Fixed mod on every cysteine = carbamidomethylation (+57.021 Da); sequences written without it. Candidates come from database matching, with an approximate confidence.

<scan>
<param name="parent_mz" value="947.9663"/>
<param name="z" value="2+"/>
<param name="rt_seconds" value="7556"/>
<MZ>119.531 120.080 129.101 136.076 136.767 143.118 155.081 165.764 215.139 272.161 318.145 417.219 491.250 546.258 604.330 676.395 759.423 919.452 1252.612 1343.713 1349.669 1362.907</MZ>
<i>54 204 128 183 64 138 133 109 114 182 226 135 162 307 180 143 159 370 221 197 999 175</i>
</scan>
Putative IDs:
1) (pyro)-QYGITPGYIWEINTEK (90%)
Formula: C89H127N19O27
Monoisotopic mass: 1893.9149 Da
Explained intensity: 70%
Explained peaks:
y11	1349.67
y7	919.45
b5	546.26
int(PGY)	318.15
y10	1252.61
imm. Y	136.08
int(GIT)	272.16
y5	604.33
y4	491.25
int(PG)	155.08
y1-H2O	129.10
int(IT)	215.14

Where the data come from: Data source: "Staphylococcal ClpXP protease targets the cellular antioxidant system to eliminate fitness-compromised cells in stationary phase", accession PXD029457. This sample is of Staphylococcus aureus origin. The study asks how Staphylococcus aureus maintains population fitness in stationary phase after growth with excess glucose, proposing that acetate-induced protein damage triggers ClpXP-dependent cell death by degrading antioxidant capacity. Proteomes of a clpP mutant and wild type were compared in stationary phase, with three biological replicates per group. The peptides result from digestion with trypsin. Note that the instrument was Orbitrap Fusion Lumos.